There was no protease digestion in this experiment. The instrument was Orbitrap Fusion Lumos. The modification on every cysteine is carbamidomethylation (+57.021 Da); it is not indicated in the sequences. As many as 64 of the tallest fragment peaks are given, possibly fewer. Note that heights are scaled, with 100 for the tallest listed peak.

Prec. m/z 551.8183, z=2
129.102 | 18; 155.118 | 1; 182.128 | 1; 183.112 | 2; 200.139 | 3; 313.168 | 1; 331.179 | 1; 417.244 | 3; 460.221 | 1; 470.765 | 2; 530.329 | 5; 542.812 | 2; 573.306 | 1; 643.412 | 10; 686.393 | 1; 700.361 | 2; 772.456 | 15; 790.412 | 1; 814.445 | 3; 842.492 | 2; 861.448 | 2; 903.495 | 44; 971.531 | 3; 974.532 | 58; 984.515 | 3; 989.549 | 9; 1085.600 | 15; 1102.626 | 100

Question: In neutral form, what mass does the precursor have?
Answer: Neutral mass: 1101.622 Da; formula: (m/z − 1.00728) × 2.

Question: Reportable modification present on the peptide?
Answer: No, nothing to report.

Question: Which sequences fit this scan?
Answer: KAMELIREL [almost certain]

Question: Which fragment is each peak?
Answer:
1102.626	precursor
974.532	y8
903.495	y7
772.456	y6
643.412	y5
530.329	y4
971.531	b8
200.139	b2
417.244	y3
183.112	b2-NH3
842.492	b7
542.812	precursor-H2O++
331.179	b3
573.306	b5
313.168	b3-H2O
686.393	b6
460.221	b4
182.128	b2-H2O

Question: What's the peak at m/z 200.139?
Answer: The m/z 200.139 peak is b2, meaning the first 2 residues (KA), charge 1+.

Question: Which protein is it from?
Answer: DNA replication complex GINS protein PSF1 (GINS1, Q14691, Homo sapiens), residues 5 to 13.